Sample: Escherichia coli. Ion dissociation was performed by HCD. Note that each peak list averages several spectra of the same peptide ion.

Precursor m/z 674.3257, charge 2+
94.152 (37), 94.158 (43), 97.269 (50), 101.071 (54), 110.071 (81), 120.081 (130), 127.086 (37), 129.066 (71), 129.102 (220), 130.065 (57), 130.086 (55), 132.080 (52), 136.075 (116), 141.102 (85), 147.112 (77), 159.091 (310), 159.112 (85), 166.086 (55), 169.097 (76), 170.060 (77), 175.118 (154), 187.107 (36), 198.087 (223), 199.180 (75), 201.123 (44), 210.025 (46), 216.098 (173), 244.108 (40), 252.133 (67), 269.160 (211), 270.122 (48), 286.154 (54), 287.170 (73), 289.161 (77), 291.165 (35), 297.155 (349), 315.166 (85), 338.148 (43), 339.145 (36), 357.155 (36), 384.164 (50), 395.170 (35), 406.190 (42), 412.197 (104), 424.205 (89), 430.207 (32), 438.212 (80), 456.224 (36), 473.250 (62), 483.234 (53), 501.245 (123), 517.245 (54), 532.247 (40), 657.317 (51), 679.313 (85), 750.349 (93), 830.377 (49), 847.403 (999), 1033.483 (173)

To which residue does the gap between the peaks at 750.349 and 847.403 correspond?
The peaks are 97.054 apart, matching proline (P) with residue mass 97.053.

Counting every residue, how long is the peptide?
Residues: 12.

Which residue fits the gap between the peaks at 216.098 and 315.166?
The spacing comes out at 99.068. That corresponds to valine (V), residue mass 99.068.

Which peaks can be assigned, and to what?
a2 (101.071), imm F (120.081), b2 (129.066), int PA-28 (141.102), imm W (159.091), int SV-28 (159.112), int PA (169.097), y1 (175.118), int SV (187.107), b3-18 (198.087), b3 (216.098), int VW (286.154), a4 (287.170), y2 (289.161), b4-18 (297.155), b4 (315.166), y7^2 (424.205), int PAFN (430.207), a5 (473.250), b5-18 (483.234), b5 (501.245), y8^2 (517.245), y4 (532.247), y5 (679.313), y6 (750.349), y7-17 (830.377), y7 (847.403), y8 (1033.483)

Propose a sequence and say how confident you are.
GASVWPAFNENR
P(correct): 0.99

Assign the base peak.
The peak at m/z 847.403 is assigned to y7, which represents the last 7 residues (PAFNENR), charge 1+.

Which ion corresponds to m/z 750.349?
m/z 750.349 is identified as y6, representing the last 6 residues (AFNENR), charge 1+.